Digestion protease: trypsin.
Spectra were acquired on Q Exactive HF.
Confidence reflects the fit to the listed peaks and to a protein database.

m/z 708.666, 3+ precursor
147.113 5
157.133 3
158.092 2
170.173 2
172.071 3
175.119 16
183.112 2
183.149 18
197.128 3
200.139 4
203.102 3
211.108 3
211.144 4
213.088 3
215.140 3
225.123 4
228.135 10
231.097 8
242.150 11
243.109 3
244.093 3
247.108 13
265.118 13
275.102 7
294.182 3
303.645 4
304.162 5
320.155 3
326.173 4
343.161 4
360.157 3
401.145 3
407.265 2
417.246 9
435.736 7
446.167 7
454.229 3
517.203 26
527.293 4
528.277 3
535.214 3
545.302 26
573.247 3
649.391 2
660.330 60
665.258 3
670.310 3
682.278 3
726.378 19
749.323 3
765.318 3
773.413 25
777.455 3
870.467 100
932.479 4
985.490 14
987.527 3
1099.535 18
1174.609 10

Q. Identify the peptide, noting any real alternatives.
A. {"EYGNAFTELNDPIDQLER": "very strong, 99%"}

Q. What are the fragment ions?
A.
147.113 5 ?
157.133 3 ?
158.092 2 y1-NH3
170.173 2 ?
172.071 3 int. GN
175.119 16 y1
183.112 2 ?
183.149 18 int. PI-CO
197.128 3 ?
200.139 4 int. LN-CO
203.102 3 int. TE-CO
211.108 3 ?
211.144 4 int. PI
213.088 3 int. DP
215.140 3 ?
225.123 4 ?
228.135 10 int. LN
231.097 8 int. TE
242.150 11 int. QL
243.109 3 int. GNA
244.093 3 int. DQ
247.108 13 ?
265.118 13 a2
275.102 7 b2-H2O
294.182 3 ?
303.645 4 ?
304.162 5 y2
320.155 3 ?
326.173 4 int. DPI
343.161 4 int. LND
360.157 3 ?
401.145 3 ?
407.265 2 ?
417.246 9 y3
435.736 7 y7++
446.167 7 b4-H2O
454.229 3 int. PIDQ
517.203 26 b5-H2O
527.293 4 y4-H2O
528.277 3 y4-NH3
535.214 3 b5
545.302 26 y4
573.247 3 ?
649.391 2 ?
660.330 60 y5
665.258 3 b6-NH3
670.310 3 ?
682.278 3 b6
726.378 19 ?
749.323 3 ?
765.318 3 b7-H2O
773.413 25 y6
777.455 3 ?
870.467 100 y7
932.479 4 ?
985.490 14 y8
987.527 3 ?
1099.535 18 y9
1174.609 10 ?

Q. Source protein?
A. Lysine--tRNA ligase (lysS, Q8DUW8), residues 416 to 433.

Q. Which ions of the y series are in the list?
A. y1, y2, y3, y4, y5, y6, y7, y8 and y9.